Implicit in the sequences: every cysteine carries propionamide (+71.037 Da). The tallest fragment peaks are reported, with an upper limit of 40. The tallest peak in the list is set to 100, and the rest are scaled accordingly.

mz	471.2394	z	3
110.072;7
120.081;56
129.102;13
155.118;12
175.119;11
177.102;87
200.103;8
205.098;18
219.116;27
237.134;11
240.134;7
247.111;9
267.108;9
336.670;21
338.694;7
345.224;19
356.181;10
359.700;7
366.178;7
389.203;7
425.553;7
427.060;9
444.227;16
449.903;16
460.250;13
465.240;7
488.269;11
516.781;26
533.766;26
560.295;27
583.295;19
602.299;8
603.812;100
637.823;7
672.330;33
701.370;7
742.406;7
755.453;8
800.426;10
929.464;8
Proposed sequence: M[Oxidation]VVHEKPDDLGR
Chance of being right: 99%
Could also be: nothing close
Elemental formula: C59H98N18O20S
Theoretical neutral mass: 1410.6925 Da
Precursor error: +2.7 ppm
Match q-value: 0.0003
Specificity: one end was not made by the enzyme
Stretches of unproven order: M1-V2, P7-D8, L10-G11
Marked peaks:
110.072  imm H
175.119  y1
219.116  a2
247.111  b2
336.670  y6(2+)
345.224  y3
356.181  y9(3+)
366.178  internal-VHE
389.203  y10(3+)
449.903  precursor-CH4SO(3+)
460.250  y4
465.240  y8(2+)
533.766  y9(2+)
583.295  y10(2+)
672.330  y6
800.426  y7
929.464  y8

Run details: The biological material was derived from Bos taurus. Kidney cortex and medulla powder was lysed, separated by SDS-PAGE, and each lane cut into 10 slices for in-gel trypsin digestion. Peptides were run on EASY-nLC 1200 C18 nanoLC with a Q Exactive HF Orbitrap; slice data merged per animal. Proteolysis was carried out with trypsin. These spectra were measured on Q Exactive HF.